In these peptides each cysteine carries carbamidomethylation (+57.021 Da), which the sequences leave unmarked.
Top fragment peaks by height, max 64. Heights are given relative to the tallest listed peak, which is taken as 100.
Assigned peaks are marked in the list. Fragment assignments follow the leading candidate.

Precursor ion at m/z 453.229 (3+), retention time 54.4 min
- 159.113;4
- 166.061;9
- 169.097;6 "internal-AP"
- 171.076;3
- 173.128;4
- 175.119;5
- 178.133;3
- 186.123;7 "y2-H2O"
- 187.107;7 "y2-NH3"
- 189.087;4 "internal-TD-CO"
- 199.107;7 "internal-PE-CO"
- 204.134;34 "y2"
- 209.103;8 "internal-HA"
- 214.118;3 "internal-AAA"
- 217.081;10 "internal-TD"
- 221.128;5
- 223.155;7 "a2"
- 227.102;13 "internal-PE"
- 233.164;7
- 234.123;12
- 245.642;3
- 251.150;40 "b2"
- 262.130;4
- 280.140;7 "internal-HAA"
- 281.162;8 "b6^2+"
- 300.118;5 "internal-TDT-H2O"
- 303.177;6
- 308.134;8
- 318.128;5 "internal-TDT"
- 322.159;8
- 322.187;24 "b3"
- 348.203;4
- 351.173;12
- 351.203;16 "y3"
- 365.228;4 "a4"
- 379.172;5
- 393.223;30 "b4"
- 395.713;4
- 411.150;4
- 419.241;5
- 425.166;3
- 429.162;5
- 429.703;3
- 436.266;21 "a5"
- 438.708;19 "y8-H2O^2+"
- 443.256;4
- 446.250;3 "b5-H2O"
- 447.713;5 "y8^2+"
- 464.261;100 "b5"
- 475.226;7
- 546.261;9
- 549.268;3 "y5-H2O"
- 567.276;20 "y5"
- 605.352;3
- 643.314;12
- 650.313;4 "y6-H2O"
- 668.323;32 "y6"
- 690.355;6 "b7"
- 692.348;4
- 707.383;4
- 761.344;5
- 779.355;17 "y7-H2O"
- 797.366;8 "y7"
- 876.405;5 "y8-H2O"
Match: LHAAAPETDTFGK
Confidence: 0.99
Mods: none; Elemental formula: C60H92N16O20; Explained intensity: 74%; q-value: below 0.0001; Species: Ruegeria pomeroyi; Neutral mass: 1356.665 Da; Order not shown by the fragments: L1-H2, D9-T10, G12-K13

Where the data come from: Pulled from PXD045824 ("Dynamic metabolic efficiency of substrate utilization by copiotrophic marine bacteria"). The study covers Alteromonas macleodii and Ruegeria pomeroyi DSS-3. Sample details: strain: DSS-3; material: cells; medium: acetate. The enzyme used for digestion was trypsin. Spectrometer: Orbitrap Fusion.